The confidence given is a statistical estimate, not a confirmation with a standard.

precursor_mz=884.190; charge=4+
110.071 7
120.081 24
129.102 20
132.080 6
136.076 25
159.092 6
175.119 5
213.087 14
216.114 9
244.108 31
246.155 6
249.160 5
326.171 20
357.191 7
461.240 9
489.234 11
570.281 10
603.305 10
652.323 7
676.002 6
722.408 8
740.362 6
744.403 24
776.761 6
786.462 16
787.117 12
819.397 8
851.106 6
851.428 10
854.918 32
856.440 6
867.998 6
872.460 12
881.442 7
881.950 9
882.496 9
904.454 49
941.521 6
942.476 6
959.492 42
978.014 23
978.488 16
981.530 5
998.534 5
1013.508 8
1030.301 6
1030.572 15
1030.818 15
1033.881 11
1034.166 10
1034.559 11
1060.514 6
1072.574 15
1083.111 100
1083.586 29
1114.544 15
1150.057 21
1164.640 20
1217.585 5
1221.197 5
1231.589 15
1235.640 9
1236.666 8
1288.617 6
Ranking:
* TSRDFSTGRAESAISAAVFASDAYISQGQEALAR (90%)
PTMs: none
Molecular formula: C150H237N45O54
Theoretical neutral mass: 3532.7183 Da
Explained intensity: 40%
Bond coverage: 14 of 33
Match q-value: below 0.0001
Source protein: Tetratricopeptide repeat protein (Amuc_0965, B2UQR2)
Species: Akkermansia muciniphila
Precursor neutral mass: 3532.731 Da
Order not shown by the fragments: T1-I14, S15-A16, S21-D22, G28-L32
Peaks accounted for: 904.454 b18^2, 959.492 y9, 854.918 b17^2, 136.076 Y immonium, 744.403 y7, 120.081 F immonium, 1150.057 b23^2, 1072.574 y10, 1231.589 b24^2, 1114.544 b22^2, 872.460 y8, 603.305 b18^3, 570.281 b17^3, 1235.640 y11, 819.397 b16^2, 1013.508 b20^2, 652.323 b19^3, 357.191 internal RAE, 676.002 b20^3, 246.155 y2, 740.362 b14^2, 942.476 y9-NH3, 175.119 y1

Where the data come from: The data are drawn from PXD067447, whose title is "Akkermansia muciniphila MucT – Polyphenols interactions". The sample was prepared from Akkermansia muciniphila ATCC BAA-835. Experimental condition: strain: MucT (ATCC BAA-835); material: cells; medium: basal medium; treatment: vehicle control; time: 21 h. Cleaved with trypsin. Setup: Orbitrap Exploris 480, HCD.